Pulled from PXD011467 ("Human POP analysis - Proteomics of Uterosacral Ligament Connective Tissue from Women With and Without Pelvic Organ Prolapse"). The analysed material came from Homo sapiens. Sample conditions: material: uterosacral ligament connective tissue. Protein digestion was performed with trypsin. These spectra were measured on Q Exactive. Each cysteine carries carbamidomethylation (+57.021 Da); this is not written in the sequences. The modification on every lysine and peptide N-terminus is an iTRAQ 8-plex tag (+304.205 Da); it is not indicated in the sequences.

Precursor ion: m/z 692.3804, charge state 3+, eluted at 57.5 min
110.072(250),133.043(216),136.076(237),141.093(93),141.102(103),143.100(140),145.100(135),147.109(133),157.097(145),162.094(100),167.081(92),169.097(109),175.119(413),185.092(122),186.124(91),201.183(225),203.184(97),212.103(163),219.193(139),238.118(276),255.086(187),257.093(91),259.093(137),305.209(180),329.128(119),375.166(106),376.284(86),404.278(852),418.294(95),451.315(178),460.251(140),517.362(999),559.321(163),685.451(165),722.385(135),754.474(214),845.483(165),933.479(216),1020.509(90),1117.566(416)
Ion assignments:
- 175.119: y1 +R
- 460.251: y4 +VAD
- 559.321: y5 +V
- 722.385: y6 +Y
- 933.479: y8 +PN
- 1020.509: y9 +S
- 1117.566: y10 +P
- 404.278: b1 +V
- 517.362: b2 +I
- 685.451: b4 +PA
- 845.483: b5 +C
- 376.284: a1
- 141.102: internal PA-CO
- 157.097: internal PS-CO
- 167.081: internal PS-H2O
- 169.097: internal PA
- 185.092: internal PS
- 212.103: internal PN
- 329.128: internal PAC
- 375.166: internal PNY
- 133.043: imm C(cam)
- 136.076: imm Y
Top candidate: VIPACLPSPNYVVADR [firm, 99%]
Modified residues: only the fixed ones; Formula: C86[13C]7H151N24[15N]O26S; Calculated monoisotopic mass: 2074.1188 Da; Precursor error: +0.3 ppm; Intensity explained: 66%; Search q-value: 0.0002; Protein match: Plasminogen (PLG, P00747); Residues whose order the peaks leave open: P3-A4, P9-N10, V13-D15